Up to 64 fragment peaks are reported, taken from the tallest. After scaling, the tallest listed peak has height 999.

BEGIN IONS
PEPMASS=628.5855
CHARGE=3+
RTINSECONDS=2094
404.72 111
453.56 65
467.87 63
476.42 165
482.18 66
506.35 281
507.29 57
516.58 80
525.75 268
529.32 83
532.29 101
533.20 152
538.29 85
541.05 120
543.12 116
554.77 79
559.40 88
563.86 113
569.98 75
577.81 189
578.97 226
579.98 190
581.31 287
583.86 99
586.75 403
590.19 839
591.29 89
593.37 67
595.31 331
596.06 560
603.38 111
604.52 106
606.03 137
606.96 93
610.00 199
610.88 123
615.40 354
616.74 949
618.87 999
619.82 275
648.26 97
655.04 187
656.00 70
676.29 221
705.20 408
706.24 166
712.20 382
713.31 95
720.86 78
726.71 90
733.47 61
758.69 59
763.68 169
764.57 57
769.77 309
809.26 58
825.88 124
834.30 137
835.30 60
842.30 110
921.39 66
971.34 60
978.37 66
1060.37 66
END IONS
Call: RDS[Phospho]SEGPPGSEGDGGGQSK
Probability correct: 65%
Other contenders: RDSS[Phospho]EGPPGSEGDGGGQSK (30%)
Source protein: SNF-related serine/threonine-protein kinase (Snrk, Q8VDU5)
Fragment matches for the first candidate:
b12^2: 618.87
b11^2: 590.19
p-H3PO4^3: 596.06
y8: 705.20
y13^2: 586.75
b6: 712.20
y14^2: 615.40
b11-H2O^2: 581.31
b10^2: 525.75
b13^2: 676.29
b5: 655.04
y8 isotope: 706.24
y6: 533.20
y9: 834.30
b17^2: 825.88
b11-H3PO4^2: 541.05
b8-H3PO4^2: 404.72
y7: 648.26
b6 isotope: 713.31
y12^2: 538.29
b10-H2O^2: 516.58
b12-H3PO4^2: 569.98
y11: 978.37
y10: 921.39
b9^2: 482.18
b8^2: 453.56
b15^2: 733.47
y9 isotope: 835.30
b7: 809.26

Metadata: The origin of the sample is Mus musculus. Proteins were proteolysed with trypsin. Setup: LTQ Orbitrap Elite, CID. Fragment m/z values are accurate only to about 0.5.